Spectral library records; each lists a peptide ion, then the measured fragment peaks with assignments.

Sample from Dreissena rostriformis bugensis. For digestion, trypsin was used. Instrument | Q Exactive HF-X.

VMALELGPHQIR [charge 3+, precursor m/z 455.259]
101.07	1	immonium Q
102.06	2	immonium E
104.05	3	immonium M
110.07	3	immonium H
120.08	9	?
127.09	1	?
129.07	2	?
129.10	11	?
130.09	4	?
133.09	7	?
136.08	5	?
147.11	6	?
155.12	14	?
157.13	6	?
159.08	1	?
159.09	1	?
166.09	1	?
175.09	2	?
175.12	6	y1+
177.11	2	?
183.11	2	?
185.13	7	?
187.11	8	?
197.13	2	?
199.11	5	?
201.12	1	?
203.09	4	?
203.12	11	a2+
215.10	2	?
215.14	3	?
223.11	1	?
227.10	4	?
231.12	3	b2+
243.13	3	?
246.18	2	?
277.16	2	y4++
288.20	2	y2+
299.17	2	?
314.17	3	ALE internal
324.14	2	?
325.69	2	y5++
352.20	2	?
354.20	3	y6++
371.23	3	?
409.98	2	?
410.74	4	y7++
412.25	100	?
416.26	2	y3+
466.26	3	y8-H2O++
531.31	5	?
547.30	4	?
551.28	2	?
587.25	1	?
597.34	3	?
644.40	1	?
650.38	6	y5+
660.38	3	?
682.33	4	?
707.39	12	y6+
747.41	3	?
811.36	5	?
820.48	6	y7+
931.51	1	y8-H2O+
949.52	6	y8+
Confidence: 0.90

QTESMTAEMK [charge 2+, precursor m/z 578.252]
101.07	21	a1+
102.06	32	immonium E
104.05	15	immonium M
110.07	50	?
120.08	21	?
129.07	12	?
129.10	100	y1-H2O+
130.09	27	y1-NH3+
133.04	22	?
136.08	46	?
140.07	15	?
141.10	29	?
147.11	52	y1+
169.10	24	?
169.13	15	?
173.13	35	?
175.12	50	?
184.11	10	?
185.09	19	?
186.09	21	?
199.07	9	?
201.12	16	?
212.10	11	b2-H2O+
213.09	14	b2-NH3+
240.13	14	?
249.10	14	?
256.13	14	?
278.15	31	y2+
302.14	10	TAE internal
304.15	11	?
321.18	11	?
389.18	12	y3-H2O+
390.19	14	?
411.15	11	?
464.72	16	?
469.75	15	?
477.25	10	?
478.23	9	y4+
478.77	28	?
506.76	23	?
529.32	22	?
534.27	25	?
549.31	10	?
550.31	72	?
560.29	29	?
561.26	16	?
569.25	23	precursor-H2O++
569.75	26	precursor-H2O++ iso1
571.26	13	?
581.38	35	?
600.35	23	?
670.39	9	?
701.40	19	?
710.32	13	y6+
723.28	27	?
764.34	14	?
788.43	56	?
797.35	18	y7+
822.36	13	?
859.46	27	?
860.35	16	b8-H2O+
891.40	34	?
956.52	50	?
960.43	17	?
Confidence: 0.99